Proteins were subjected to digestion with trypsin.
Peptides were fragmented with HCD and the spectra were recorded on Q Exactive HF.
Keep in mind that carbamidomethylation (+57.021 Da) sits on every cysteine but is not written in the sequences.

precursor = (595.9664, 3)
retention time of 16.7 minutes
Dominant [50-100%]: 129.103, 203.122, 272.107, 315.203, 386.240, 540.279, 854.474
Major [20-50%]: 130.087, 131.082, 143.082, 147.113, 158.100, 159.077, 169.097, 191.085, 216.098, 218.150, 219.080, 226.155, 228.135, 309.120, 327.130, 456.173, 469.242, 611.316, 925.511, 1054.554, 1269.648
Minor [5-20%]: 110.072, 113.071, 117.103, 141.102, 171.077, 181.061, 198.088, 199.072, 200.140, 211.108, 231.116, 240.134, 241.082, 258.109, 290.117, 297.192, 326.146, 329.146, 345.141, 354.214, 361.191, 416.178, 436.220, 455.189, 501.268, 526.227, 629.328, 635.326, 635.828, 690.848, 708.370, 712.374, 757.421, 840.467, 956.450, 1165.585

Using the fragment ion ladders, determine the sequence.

The precursor at m/z 595.9664 with charge 3+ has a neutral mass of 1784.877 Da.

With water plus a proton (19.018) as the starting point, the y ladder from the C-terminus reads:
y1 147.113: +128.095 = K
y2 218.150: +71.037 = A
y3 315.203: +97.053 = P
y4 386.240: +71.037 = A
y5 501.268: +115.028 = D
y6 629.328: +128.060 = Q
y7 757.421: +128.093 = K
y8 854.474: +97.053 = P
y9 925.511: +71.037 = A
y10 1054.554: +129.043 = E
y12 1269.648: +215.094 = a gap that may be N + T, or Q + S (this step gives no order)
MH+ minus the last y ion: 516.24 = a gap, left open

b-ion series, N-terminus onward, starting at 1.007 (a proton):
b2 159.077: +158.070 = a gap that may be A + S, or G + T (this step gives no order)
b3 290.117: +131.040 = M

Given the precursor mass, the b ion at 290.117 and the y ion at 1269.648 break bonds that are 227.13 apart: a gap that may be A + R, or L/I + N, or Q + V (this step gives no order)

Combined: (158.070 Da)M(227.13 Da)(215.094 Da)EAPKQDAPAK. These steps give only the mass of each gap.

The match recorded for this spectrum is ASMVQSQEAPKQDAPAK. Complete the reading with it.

AS accounts for the 158.070 gap (calc. 158.069).
VQ accounts for the 227.13 gap (calc. 227.127).
SQ accounts for the 215.094 gap (calc. 215.091).
Calculated mass 1784.873 Da; observed 1784.877 Da.

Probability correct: 0.99
Peak identities: y8 (854.474), y3 (315.203), b3-H2O (272.107), internal-PKQDA (540.279), y4 (386.240), internal-MV-CO (203.122), y1-H2O (129.103), y1 (147.113), y9 (925.511), internal-QS (216.098), internal-VQ (228.135), internal-SM-CO (191.085), internal-PKQD (469.242), a2 (131.082), internal-PK (226.155), y1-NH3 (130.087), y6-H2O (611.316), internal-SQE-H2O (327.130), y10 (1054.554), y12 (1269.648), y2 (218.150), internal-AP (169.097), b2 (159.077), internal-SM (219.080), internal-QS-H2O (198.088), b3 (290.117), internal-SQE (345.141), internal-AP-CO (141.102), y13-NH3 2+ (690.848), y6 (629.328), internal-QE (258.109), y3-H2O (297.192), y5 (501.268), y12 2+ iso1 (635.828), y12 2+ (635.326), y7 (757.421), internal-QEA (329.146), internal-SQEA (416.178), internal-MV (231.116), internal-APA (240.134), y2-H2O (200.140), y11-NH3 (1165.585), internal-PKQ (354.214)